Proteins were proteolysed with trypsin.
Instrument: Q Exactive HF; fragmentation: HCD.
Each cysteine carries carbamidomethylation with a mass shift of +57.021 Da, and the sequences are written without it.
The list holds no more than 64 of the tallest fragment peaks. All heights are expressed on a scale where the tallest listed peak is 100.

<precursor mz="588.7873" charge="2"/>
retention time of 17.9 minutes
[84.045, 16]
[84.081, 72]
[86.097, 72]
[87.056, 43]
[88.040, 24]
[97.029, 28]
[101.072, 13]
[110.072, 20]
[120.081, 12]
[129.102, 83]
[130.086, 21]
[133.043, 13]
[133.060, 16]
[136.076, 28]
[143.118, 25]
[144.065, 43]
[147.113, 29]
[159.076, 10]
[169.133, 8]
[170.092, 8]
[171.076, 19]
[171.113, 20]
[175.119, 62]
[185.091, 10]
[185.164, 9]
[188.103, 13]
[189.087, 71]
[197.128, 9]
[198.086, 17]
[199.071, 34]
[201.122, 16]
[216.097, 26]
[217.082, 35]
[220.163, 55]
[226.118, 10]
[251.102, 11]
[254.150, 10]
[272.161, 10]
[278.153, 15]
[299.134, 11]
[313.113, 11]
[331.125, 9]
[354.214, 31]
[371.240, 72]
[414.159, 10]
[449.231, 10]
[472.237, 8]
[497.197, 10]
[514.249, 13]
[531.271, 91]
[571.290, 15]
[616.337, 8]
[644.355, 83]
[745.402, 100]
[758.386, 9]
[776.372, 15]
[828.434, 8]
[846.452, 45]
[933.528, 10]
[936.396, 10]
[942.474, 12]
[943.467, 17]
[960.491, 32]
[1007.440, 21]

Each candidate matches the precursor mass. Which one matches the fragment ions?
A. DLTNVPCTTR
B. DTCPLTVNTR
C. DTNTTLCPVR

C

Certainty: 99%
Peak identities: {"175.119": "y1", "371.240": "y3", "531.271": "y4", "644.355": "y5", "745.402": "y6", "846.452": "y7", "960.491": "y8", "217.082": "b2", "331.125": "b3", "354.214": "y3-NH3", "514.249": "y4-NH3", "828.434": "y7-H2O", "942.474": "y8-H2O", "943.467": "y8-NH3", "472.237": "y8-NH3++", "199.071": "b2-H2O", "313.113": "b3-H2O", "414.159": "b4-H2O", "88.040": "a1", "189.087": "a2", "169.133": "internal PV-CO", "188.103": "internal TN-CO", "197.128": "internal PV", "198.086": "internal TN-H2O", "216.097": "internal TN", "86.097": "L/I immonium", "87.056": "N immonium", "133.043": "C(cam) immonium"}